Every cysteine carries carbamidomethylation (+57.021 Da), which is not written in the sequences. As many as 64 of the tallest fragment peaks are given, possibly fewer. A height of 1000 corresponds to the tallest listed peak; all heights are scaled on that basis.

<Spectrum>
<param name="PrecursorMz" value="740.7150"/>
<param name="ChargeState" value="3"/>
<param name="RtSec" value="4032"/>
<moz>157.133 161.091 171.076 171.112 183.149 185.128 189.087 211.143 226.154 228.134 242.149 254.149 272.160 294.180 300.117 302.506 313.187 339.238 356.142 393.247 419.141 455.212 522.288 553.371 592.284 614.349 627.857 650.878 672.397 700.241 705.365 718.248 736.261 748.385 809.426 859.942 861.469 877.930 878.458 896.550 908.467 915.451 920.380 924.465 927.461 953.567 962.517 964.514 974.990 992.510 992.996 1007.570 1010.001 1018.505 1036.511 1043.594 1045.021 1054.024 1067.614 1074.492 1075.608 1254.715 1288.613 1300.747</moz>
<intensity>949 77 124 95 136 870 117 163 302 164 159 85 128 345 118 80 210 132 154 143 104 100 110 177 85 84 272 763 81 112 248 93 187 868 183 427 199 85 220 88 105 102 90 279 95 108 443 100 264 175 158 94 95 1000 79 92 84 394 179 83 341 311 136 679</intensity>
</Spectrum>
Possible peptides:
  LASTETSDDPKITLPEEVFK, probability 99%
Modified residues: none
Molecular formula: C98H158N22O36
Calculated monoisotopic mass: 2219.1209 Da
Matched intensity: 71%
Bond coverage: 14 of 19
Neutral mass: 2219.123 Da
Order not shown by the fragments: S7-D9, P10-K11, P15-E16, F19-K20
Peaks accounted for: 157.13 a2 | 161.09 internal-ST-CO | 171.08 internal-ST-H2O | 183.15 internal-LP-CO | 185.13 b2 | 189.09 internal-ST | 211.14 internal-LP | 226.15 internal-PK | 254.15 b3-H2O | 272.16 b3 | 294.18 y2 | 339.24 internal-PKI | 356.14 internal-PEE | 393.25 y3 | 419.14 internal-TSDD | 455.21 internal-PEEV | 522.29 y4 | 553.37 internal-PKITL | 650.88 y11++ | 748.39 y6 | 809.43 y14++ | 859.94 y15++ | 861.47 y7 | 915.45 y16-H2O++ | 920.38 b9 | 924.47 y16++ | 962.52 y8 | 974.99 y17++ | 1018.51 y18++ | 1045.02 y19-H2O++ | 1054.02 y19++ | 1075.61 y9 | 1300.75 y11

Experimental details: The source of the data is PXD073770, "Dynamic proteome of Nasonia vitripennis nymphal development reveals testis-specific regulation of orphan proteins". Sampled organism(s): Nasonia vitripennis. The sample was digested using trypsin. Spectra were acquired on Q Exactive HF.